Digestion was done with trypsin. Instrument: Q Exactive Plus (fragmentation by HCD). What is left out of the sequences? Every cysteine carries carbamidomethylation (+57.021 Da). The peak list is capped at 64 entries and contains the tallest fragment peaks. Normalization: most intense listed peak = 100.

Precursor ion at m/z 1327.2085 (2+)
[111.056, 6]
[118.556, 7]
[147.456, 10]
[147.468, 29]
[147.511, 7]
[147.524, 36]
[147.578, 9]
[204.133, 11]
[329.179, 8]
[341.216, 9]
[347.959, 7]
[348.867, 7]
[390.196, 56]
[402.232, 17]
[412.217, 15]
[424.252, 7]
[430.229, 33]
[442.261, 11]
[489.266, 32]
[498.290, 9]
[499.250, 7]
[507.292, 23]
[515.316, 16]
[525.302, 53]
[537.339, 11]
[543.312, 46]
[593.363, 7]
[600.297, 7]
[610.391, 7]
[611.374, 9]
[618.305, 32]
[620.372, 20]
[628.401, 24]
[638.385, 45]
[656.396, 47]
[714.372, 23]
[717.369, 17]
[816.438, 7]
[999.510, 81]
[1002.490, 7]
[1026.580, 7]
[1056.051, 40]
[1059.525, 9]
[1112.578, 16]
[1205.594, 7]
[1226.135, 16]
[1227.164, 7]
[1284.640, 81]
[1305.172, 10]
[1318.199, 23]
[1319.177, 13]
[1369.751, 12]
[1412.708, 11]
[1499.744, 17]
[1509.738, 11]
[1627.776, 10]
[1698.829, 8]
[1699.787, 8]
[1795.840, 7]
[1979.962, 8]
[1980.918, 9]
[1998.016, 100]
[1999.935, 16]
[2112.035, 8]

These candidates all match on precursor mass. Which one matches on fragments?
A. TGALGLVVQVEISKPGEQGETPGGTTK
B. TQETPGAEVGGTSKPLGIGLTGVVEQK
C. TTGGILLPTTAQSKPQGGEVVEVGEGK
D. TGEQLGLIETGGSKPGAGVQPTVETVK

Answer: C
Count the b and y ions that match: 0 for A, 0 for B, 19 for C and 0 for D.

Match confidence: confident
Fragment matches: 1998.02 y20; 999.51 y20²⁺; 1284.64 y13; 390.20 y4; 525.30 b6-H2O; 656.40 b7; 543.31 b6; 638.39 b7-H2O; 1056.05 y21²⁺; 430.23 b5; 618.31 y6; 489.27 y5; 628.40 a7; 1318.20 p-H2O²⁺; 717.37 y7; 402.23 a5; 1499.74 y15; 1112.58 y22²⁺; 515.32 a6; 1226.14 y25²⁺; 412.22 b5-H2O; 1369.75 b14; 204.13 y2; 1412.71 y14; 341.22 internal GGIL; 1059.53 y11; 1698.83 y17; 329.18 internal TGGI; 1979.96 y20-H2O; 816.44 y8; 1002.49 y10; 499.25 internal PTTAQ; 600.30 y6-H2O; 1026.58 b11